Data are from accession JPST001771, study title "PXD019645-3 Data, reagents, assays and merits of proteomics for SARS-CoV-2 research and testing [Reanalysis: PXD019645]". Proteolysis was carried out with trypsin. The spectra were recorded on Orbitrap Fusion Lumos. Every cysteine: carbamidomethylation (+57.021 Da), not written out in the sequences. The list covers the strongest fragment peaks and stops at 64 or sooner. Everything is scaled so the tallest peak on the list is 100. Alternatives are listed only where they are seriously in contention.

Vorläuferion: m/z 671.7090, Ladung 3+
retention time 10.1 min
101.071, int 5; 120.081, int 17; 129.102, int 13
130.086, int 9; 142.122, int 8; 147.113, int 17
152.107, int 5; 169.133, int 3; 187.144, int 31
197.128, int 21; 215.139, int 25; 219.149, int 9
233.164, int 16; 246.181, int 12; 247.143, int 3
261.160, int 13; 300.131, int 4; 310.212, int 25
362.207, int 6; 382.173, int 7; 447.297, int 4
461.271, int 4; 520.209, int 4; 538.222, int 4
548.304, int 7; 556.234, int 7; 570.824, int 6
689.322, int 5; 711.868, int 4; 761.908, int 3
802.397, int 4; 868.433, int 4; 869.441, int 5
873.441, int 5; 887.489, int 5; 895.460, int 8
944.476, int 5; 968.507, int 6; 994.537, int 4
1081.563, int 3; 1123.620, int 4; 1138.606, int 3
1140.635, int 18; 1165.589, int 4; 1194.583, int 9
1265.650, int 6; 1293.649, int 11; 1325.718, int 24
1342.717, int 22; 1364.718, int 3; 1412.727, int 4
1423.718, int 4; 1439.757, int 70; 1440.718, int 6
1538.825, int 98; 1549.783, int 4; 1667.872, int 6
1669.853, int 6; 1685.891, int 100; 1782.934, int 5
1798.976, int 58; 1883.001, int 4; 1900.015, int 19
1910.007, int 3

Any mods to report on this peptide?
None to report.

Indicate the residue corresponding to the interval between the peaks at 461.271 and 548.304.
gap=87.033; residue=serine (S); residue mass=87.032

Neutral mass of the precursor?
That works out to 2012.105 Da: (m/z − 1.00728) × 3.

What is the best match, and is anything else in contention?
LTLFVNGQPRPLESSQVK
How sure: 99%

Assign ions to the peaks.
m/z 101.071: immonium Q
m/z 120.081: immonium F
m/z 129.102: y1-H2O
m/z 130.086: y1-NH3
m/z 147.113: y1
m/z 187.144: a2
m/z 197.128: b2-H2O
m/z 215.139: b2
m/z 219.149: internal-FV-CO
m/z 233.164: internal-LF-CO
m/z 246.181: y2
m/z 247.143: internal-FV
m/z 261.160: internal-LF
m/z 300.131: internal-NGQ
m/z 310.212: b3-H2O
m/z 362.207: internal-TLF
m/z 461.271: y4
m/z 548.304: y5
m/z 570.824: y10(2+)
m/z 711.868: y13-NH3(2+)
m/z 887.489: y8
m/z 1140.635: y10
m/z 1325.718: y12
m/z 1439.757: y13
m/z 1538.825: y14
m/z 1667.872: y15-H2O
m/z 1685.891: y15
m/z 1798.976: y16
m/z 1883.001: y17-NH3
m/z 1900.015: y17

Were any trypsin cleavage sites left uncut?
None were missed.

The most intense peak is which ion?
The signal at m/z 1685.891 is annotated y15: the last 15 residues (FVNGQPRPLESSQVK), charge 1+.